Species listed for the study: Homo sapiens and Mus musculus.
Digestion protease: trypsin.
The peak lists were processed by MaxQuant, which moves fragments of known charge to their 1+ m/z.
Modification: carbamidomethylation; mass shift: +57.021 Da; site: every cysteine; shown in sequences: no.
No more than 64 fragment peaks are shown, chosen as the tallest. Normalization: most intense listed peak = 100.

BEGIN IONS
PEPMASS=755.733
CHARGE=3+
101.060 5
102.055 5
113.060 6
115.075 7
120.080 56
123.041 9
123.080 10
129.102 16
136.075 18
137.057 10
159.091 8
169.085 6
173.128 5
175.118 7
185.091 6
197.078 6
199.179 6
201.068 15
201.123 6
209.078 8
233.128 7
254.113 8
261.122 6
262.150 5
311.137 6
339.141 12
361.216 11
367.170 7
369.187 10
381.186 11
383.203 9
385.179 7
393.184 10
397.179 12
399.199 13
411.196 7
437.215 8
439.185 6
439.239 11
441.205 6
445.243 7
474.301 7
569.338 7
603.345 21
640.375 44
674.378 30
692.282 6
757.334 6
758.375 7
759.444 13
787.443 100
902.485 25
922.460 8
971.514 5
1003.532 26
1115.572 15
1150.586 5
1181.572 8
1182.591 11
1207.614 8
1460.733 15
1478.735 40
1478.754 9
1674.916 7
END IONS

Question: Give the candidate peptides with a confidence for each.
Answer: RADILAFPSSGFTDLAEIVSR
Chance of being right: 99%

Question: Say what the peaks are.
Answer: 102.055 -> immonium E; 120.080 -> immonium F; 175.118 -> y1; 185.091 -> PS internal; 262.150 -> y2; 361.216 -> y3; 439.239 -> b4-17; 474.301 -> y4; 569.338 -> b5; 603.345 -> y5; 640.375 -> b6; 674.378 -> y6; 759.444 -> a7; 787.443 -> b7; 902.485 -> y8; 971.514 -> b9; 1003.532 -> y9; 1115.572 -> b11; 1150.586 -> y10; 1207.614 -> y11; 1460.733 -> b14-18; 1478.735 -> b14; 1478.754 -> y14

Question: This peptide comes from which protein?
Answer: Patatin-like phospholipase domain-containing protein 6 (Pnpla6, Q3TRM4, Mus musculus), residues 1260 to 1280.

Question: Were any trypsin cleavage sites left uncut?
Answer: 1 found, after R1.